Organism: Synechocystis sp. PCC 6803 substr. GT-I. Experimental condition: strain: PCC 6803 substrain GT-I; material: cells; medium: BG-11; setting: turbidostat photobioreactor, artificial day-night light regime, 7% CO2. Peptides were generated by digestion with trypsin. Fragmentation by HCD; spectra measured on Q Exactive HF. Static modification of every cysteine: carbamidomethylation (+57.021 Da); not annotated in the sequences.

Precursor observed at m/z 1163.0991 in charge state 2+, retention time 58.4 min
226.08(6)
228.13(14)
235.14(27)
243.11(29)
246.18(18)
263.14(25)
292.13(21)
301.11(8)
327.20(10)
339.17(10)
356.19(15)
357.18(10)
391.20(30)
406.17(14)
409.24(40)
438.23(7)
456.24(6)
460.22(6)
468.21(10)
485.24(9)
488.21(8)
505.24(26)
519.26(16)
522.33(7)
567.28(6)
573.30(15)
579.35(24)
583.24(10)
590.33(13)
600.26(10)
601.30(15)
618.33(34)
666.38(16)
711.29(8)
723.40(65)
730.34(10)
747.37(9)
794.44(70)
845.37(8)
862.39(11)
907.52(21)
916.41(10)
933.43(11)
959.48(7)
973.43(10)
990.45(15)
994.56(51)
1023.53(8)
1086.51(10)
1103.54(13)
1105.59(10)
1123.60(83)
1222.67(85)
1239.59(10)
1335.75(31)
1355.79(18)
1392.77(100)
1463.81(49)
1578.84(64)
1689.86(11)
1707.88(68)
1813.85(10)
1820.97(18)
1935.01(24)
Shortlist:
  VYQNLEDAGLVESIAGSGIYVK - 99%
PTMs: none | Chemical formula: C104H165N25O35 | Theoretical neutral mass: 2324.1900 Da | Precursor mass error: -2.7 ppm | Matched intensity: 89% | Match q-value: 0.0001 | Protein match: Sll1961 protein (sll1961, P73804) | Protein's organism: Synechocystis sp. | Order not fixed by the main ion series: V1-Y2, V21-K22
Peak identities: 228.13 -> NL internal, 235.14 -> a2, 243.11 -> QN internal, 246.18 -> y2, 263.14 -> b2, 292.13 -> YQ internal, 339.17 -> NLE-H2O internal, 356.19 -> QNL internal, 357.18 -> NLE internal, 391.20 -> b3, 406.17 -> YQN internal, 409.24 -> y3, 485.24 -> QNLE internal, 488.21 -> b4-NH3, 505.24 -> b4, 519.26 -> YQNL internal, 522.33 -> y4, 579.35 -> y5, 590.33 -> a5, 601.30 -> b5-NH3, 618.33 -> b5, 666.38 -> y6, 723.40 -> y7, 730.34 -> b6-NH3, 747.37 -> b6, 794.44 -> y8, 845.37 -> b7-NH3, 862.39 -> b7, 907.52 -> y9, 916.41 -> b8-NH3, 933.43 -> b8, 973.43 -> b9-NH3, 990.45 -> b9, 994.56 -> y10, 1086.51 -> b10-NH3, 1103.54 -> b10, 1105.59 -> y11-H2O, 1123.60 -> y11, 1222.67 -> y12, 1335.75 -> y13, 1392.77 -> y14, 1463.81 -> y15, 1578.84 -> y16, 1689.86 -> y17-H2O, 1707.88 -> y17, 1820.97 -> y18, 1935.01 -> y19